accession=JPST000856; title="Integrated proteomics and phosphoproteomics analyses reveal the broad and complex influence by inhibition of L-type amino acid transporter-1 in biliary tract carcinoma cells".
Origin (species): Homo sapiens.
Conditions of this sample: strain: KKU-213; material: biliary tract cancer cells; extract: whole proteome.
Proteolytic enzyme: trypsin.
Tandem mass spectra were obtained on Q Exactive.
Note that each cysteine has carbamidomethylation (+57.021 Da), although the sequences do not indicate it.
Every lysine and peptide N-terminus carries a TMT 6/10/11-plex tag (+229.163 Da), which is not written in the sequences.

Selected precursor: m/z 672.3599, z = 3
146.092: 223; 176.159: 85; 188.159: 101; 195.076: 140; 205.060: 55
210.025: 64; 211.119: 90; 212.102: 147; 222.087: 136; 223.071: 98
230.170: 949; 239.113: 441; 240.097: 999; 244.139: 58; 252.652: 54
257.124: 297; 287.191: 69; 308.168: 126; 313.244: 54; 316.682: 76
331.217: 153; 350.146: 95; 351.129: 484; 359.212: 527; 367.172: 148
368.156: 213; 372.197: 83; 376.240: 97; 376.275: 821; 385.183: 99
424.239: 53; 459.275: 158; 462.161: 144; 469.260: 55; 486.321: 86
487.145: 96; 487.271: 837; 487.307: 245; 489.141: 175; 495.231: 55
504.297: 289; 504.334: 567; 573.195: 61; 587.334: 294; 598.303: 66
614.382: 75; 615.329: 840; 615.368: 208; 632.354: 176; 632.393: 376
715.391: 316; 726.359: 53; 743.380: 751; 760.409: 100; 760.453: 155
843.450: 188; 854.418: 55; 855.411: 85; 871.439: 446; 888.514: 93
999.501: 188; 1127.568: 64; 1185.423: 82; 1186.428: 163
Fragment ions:
376.275,y1 +K
504.334,y2 +Q
632.393,y3 +Q
760.453,y4 +Q
888.514,y5 +Q
359.212,b1 +E
487.271,b2 +Q
615.329,b3 +Q
743.380,b4 +Q
871.439,b5 +Q
999.501,b6 +Q
1127.568,b7 +Q
486.321,y2-18
487.307,y2-17
614.382,y3-18
615.368,y3-17
469.260,b2-18
598.303,b3-17
726.359,b4-17
854.418,b5-17
331.217,a1
459.275,a2
587.334,a3
715.391,a4
843.450,a5
257.124,int(QQ)
385.183,int(QQQ)
230.170,whole tag
Sequence: EQQQQQQQQQQK 99%
Modifications: only the fixed ones; Formula: C77[13C]8H141N25[15N]2O29; Monoisotopic mass: 2014.0598 Da; Bonds covered: 11 of 11; Residues whose order the peaks leave open: none